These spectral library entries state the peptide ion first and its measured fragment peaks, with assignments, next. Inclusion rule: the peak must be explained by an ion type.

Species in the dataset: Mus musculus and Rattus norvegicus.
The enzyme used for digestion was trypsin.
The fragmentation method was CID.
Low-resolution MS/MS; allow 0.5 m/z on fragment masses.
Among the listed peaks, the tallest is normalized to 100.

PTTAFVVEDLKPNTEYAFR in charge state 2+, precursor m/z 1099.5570
490.2	3	a5
500.2	3	b5-H2O
518.2	3	b5
556.2	7	y4
599.3	3	b6-H2O
617.2	6	b6
618.2	3	b6 isotope
698.3	2	b7-H2O
716.3	4	b7
845.4	4	b8
914.6	5	y15^2
942.3	4	b9-H2O
950.2	3	y16^2
960.4	11	b9
961.4	5	b9 isotope
980.5	3	y8-NH3
997.4	100	y8
998.4	51	y8 isotope
1055.5	3	b10-H2O
1056.5	4	b10-NH3
1125.5	22	y9
1126.5	14	y9 isotope
1238.6	32	y10
1239.6	21	y10 isotope
1353.7	13	y11
1354.7	11	y11 isotope
1464.6	3	y12-H2O
1465.6	3	y12-NH3
1482.7	17	y12
1483.7	18	y12 isotope
1581.8	16	y13
1582.7	18	y13 isotope
1680.8	5	y14
1681.8	6	y14 isotope
Estimated probability: 0.99